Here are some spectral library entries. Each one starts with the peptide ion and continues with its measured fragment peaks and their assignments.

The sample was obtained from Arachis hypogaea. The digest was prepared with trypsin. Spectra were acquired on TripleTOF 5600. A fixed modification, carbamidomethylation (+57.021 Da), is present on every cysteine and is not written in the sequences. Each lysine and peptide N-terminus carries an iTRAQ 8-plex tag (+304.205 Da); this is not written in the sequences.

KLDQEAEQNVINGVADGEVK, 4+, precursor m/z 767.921
129.10, 7
143.10, 15
145.10, 13
147.11, 11
201.18, 38
203.18, 16
219.19, 38
221.19, 12
305.21, 11
305.22, 8
404.28, 19
418.29, 8
450.32, 9
451.29, 15
451.32, 68 (y1)
550.39, 41 (y2)
555.64, 9
588.66, 16
661.43, 8
679.42, 11 (y3)
711.89, 18 (b7^2)
736.39, 22
736.43, 14
736.45, 21 (y4)
736.48, 10
810.44, 8
832.92, 16
833.48, 21 (y5-18)
850.61, 8 (b2)
851.47, 31 (y5)
851.50, 10
882.50, 19 (b10^2)
918.51, 8
922.50, 45 (y6)
922.53, 11
922.56, 12
965.62, 19 (b3)
965.63, 9
996.53, 13
1078.57, 9
1078.60, 12 (y8)
1078.62, 8
1094.69, 10
1117.56, 8
1167.58, 9
1193.65, 12
1221.70, 8
1222.73, 24 (b5)
1230.69, 11
1231.58, 8
1293.76, 30 (b6)
1394.81, 9 (a7)
1422.82, 43 (b7)
1472.75, 9
1535.77, 66
1535.83, 25
1535.90, 19
1550.85, 38 (b8)
1550.89, 14
1636.90, 10
1646.85, 10
1664.91, 100 (b9)
1763.94, 36 (b10)
2148.17, 11
ID confidence: 0.99

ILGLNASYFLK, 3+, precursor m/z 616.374
130.09, 9
136.08, 82 (imm. Y)
141.10, 11
141.11, 9
143.11, 14
145.10, 15
145.11, 11
147.11, 26
163.11, 11
171.12, 9
186.09, 9
199.11, 9
201.18, 53
203.19, 17
205.19, 10
215.14, 10
219.20, 38
221.20, 12
223.11, 16
227.10, 15
233.14, 9
233.17, 9
238.09, 9
255.09, 13
255.12, 11
283.15, 10
304.22, 13
305.21, 29 (whole tag)
380.20, 8
390.30, 21 (a1)
417.30, 9
418.28, 26
418.30, 95 (b1)
419.32, 9
443.78, 15
450.32, 11
451.29, 13
451.32, 100 (y1)
452.31, 13
531.37, 9
531.38, 40 (b2)
562.35, 10
564.38, 14
564.40, 44 (y2)
566.32, 10
575.30, 10
588.37, 16
588.39, 88
588.41, 38 (b3)
673.48, 13
685.38, 9
701.46, 11
701.48, 21 (b4)
701.50, 23
711.46, 33 (y3)
815.50, 10
815.54, 28 (b5)
886.58, 16 (b6)
937.55, 14
955.61, 26 (b7-18)
956.58, 15 (b7-17)
961.57, 11 (y5)
973.61, 10 (b7)
1118.65, 13 (b8-18)
ID confidence: 0.99

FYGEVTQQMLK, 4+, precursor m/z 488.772
101.07, 13
110.07, 16
136.08, 100
141.10, 15
143.11, 24
145.11, 16
147.11, 14
183.11, 16
187.07, 18
201.19, 45
203.19, 21
215.12, 15
219.19, 27
230.11, 18 (TQ internal)
304.23, 14
305.21, 35
308.17, 5
311.16, 5
341.15, 10
343.17, 5
350.13, 9
369.20, 10
376.25, 5
387.19, 6
418.29, 9
424.29, 23 (a1)
451.31, 99 (y1)
451.33, 33
452.28, 75 (b1)
457.24, 7
472.19, 5
492.28, 5
492.76, 5
532.27, 5
563.39, 9
564.37, 12
564.40, 24 (y2)
564.42, 24
574.39, 5
587.35, 8 (a2)
607.42, 5
615.33, 9
615.36, 17
672.35, 16
672.38, 19
678.32, 7
695.44, 12 (y3)
740.39, 4
772.39, 4
773.42, 13
800.42, 4
801.40, 52 (b4)
801.43, 6
801.46, 4
802.38, 6
806.48, 4 (y4-17)
807.46, 4
823.51, 6
900.44, 8
900.48, 14
934.57, 7
983.49, 4 (b6-18)
1001.53, 5
1610.01, 5
ID confidence: 0.99

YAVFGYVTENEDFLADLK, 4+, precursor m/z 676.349
110.07, 11
136.08, 46 (imm. Y)
141.10, 13
147.11, 14
201.12, 12
201.18, 56
203.18, 14
205.19, 12
219.19, 31
221.20, 15
226.09, 12
227.10, 11
231.10, 15 (TE internal)
233.13, 12
244.10, 18
255.08, 24
255.09, 21
257.09, 11
259.10, 21
300.15, 12 (LAD internal)
304.23, 9
305.21, 15 (whole tag)
312.16, 8
320.16, 8 (GYV internal)
345.14, 8 (TEN internal)
359.12, 10 (NED internal)
418.29, 8
440.28, 17 (a1)
451.32, 100 (y1)
467.28, 9
468.28, 66 (b1)
511.30, 9
511.32, 12 (a2)
535.28, 8
539.30, 44
539.32, 67 (b2)
539.34, 23
564.40, 27 (y2)
572.19, 8
610.37, 12
612.34, 10
638.37, 38
638.39, 37 (b3)
679.42, 16
679.43, 15 (y3)
679.45, 14
731.36, 7
750.44, 8
750.46, 8 (y4)
750.51, 9
751.46, 11
776.40, 10
785.44, 20 (b4)
842.48, 54 (b5)
843.45, 8
863.54, 18 (y5)
874.46, 8
977.52, 12
977.55, 8 (a6)
996.59, 8
1005.54, 32 (b6)
1005.58, 12
1047.63, 10
1104.62, 8 (b7)
ID confidence: 0.99